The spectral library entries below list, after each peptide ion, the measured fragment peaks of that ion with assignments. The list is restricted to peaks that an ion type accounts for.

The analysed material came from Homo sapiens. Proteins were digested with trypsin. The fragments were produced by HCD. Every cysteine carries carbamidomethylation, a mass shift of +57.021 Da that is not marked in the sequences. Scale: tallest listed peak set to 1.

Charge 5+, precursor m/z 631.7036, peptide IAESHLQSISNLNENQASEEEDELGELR
(1180.597, 0.083) (b_11)
(979.518, 0.067) (b_9)
(961.504, 0.112) (b_9-H2O)
(960.458, 0.094) (y_8)
(866.438, 0.147) (b_8)
(848.428, 0.121) (b_8-H2O)
(831.420, 0.186) (y_7)
(779.407, 0.120) (b_7)
(716.398, 0.148) (y_6)
(651.348, 0.088) (b_6)
(587.351, 0.399) (y_5)
(538.261, 0.079) (b_5)
(474.267, 1.000) (y_4)
(417.245, 0.078) (y_3)
(288.203, 0.374) (y_2)
(185.128, 0.130) (b_2)
(175.119, 0.227) (y_1)
(157.133, 0.111) (a_2)
(110.071, 0.081) (Imm-H)
(102.055, 0.494) (Imm-E)
(101.071, 0.075) (Imm-Q)
Probability: 0.99

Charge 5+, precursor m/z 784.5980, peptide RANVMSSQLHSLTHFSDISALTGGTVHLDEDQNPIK
(1208.594, 0.171) (y_10)
(1105.553, 0.092) (y_21^2)
(1092.039, 0.078) (b_20^2)
(1083.036, 0.059) (b_20-H2O^2)
(1071.534, 0.195) (y_9)
(1062.036, 0.053) (y_20^2)
(1047.516, 0.054) (b_19-H2O^2)
(1013.005, 0.054) (b_18^2)
(1004.526, 0.055) (y_19^2)
(987.507, 0.136) (b_9)
(958.450, 0.187) (y_8)
(956.463, 0.187) (b_17^2)
(947.983, 0.341) (y_18^2)
(938.976, 0.047) (y_18-H2O^2)
(904.465, 0.171) (y_17^2)
(874.421, 0.139) (b_8)
(868.946, 0.220) (y_16^2)
(855.432, 0.051) (b_15^2)
(843.423, 0.065) (y_7)
(812.404, 0.415) (y_15^2)
(781.898, 0.175) (b_14^2)
(781.595, 0.057) (precursor-NH3^5 2nd isotope)
(781.393, 0.086) (precursor-NH3^5 isotope)
(781.194, 0.063) (precursor-NH3^5)
(780.993, 0.049) (precursor-H2O^5)
(772.893, 0.094) (b_14-H2O^2)
(761.880, 0.237) (y_14^2)
(733.370, 0.057) (y_13^2)
(728.362, 0.098) (b_20^3)
(713.368, 0.169) (b_13^2)
(704.683, 0.169) (b_19^3)
(704.363, 0.143) (b_13-H2O^2)
(675.672, 0.118) (b_18^3)
(654.337, 0.052) (y_11^2)
(637.977, 1.000) (b_17^3)
(604.800, 0.173) (y_10^2)
(599.635, 0.153) (b_16^3)
(599.352, 0.151) (y_5)
(572.299, 0.048) (b_5)
(570.624, 0.087) (b_15^3)
(562.786, 0.079) (b_10^2)
(521.601, 0.122) (b_14^3)
(441.257, 0.058) (b_4)
(357.250, 0.206) (y_3)
(201.124, 0.047) (int SL)
(159.077, 0.048) (int SA)
(147.113, 0.116) (y_1)
(130.087, 0.052) (y_1-NH3)
(129.103, 0.093) (y_1-H2O)
(120.081, 0.383) (Imm-F)
(110.072, 0.507) (Imm-H)
(101.072, 0.048) (Imm-Q)
Probability: 0.99

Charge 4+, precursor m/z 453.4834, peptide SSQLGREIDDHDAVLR
(755.400, 0.187) (y_13^2 isotope)
(754.897, 0.166) (y_13^2)
(710.400, 0.130) (y_6)
(698.355, 0.164) (y_12^2)
(575.632, 0.525) (y_15^3 isotope)
(575.295, 0.342) (y_15^3)
(573.339, 1.000) (y_5)
(546.288, 0.373) (y_14^3)
(503.935, 0.557) (y_13^3 isotope)
(503.601, 0.519) (y_13^3)
(470.730, 0.075) (y_8^2)
(465.906, 0.287) (y_12^3)
(458.310, 0.638) (y_4)
(455.229, 0.113) (b_5-H2O)
(413.216, 0.587) (y_7^2)
(404.211, 0.142) (y_7-H2O^2)
(387.273, 0.177) (y_3)
(355.702, 0.391) (y_6^2)
(288.204, 0.100) (y_2)
(271.177, 0.093) (y_2-NH3)
(253.094, 0.194) (int DH)
(216.099, 0.129) (int SQ)
(175.120, 0.277) (y_1)
(175.072, 0.261) (b_2)
(147.077, 0.475) (a_2)
(110.072, 0.436) (Imm-H)
Probability: 0.99

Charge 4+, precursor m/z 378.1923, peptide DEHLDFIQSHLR
(640.352, 0.227) (y_5)
(623.327, 0.052) (y_5-NH3)
(610.247, 0.089) (b_5)
(512.294, 0.251) (y_4)
(450.757, 0.065) (y_7^2)
(425.261, 0.088) (y_3)
(382.136, 0.079) (b_3)
(320.679, 0.111) (y_5^2)
(312.167, 0.412) (y_5-NH3^2)
(311.674, 0.285) (y_5-H2O^2)
(288.203, 0.126) (y_2)
(267.108, 0.053) (int EH)
(256.651, 0.065) (y_4^2)
(249.098, 0.049) (int EH-H2O)
(213.134, 0.077) (y_3^2)
(175.119, 0.145) (y_1)
(120.081, 1.000) (Imm-F)
(110.071, 0.292) (Imm-H)
(102.055, 0.059) (Imm-E)
(101.071, 0.068) (Imm-Q)
Probability: 0.99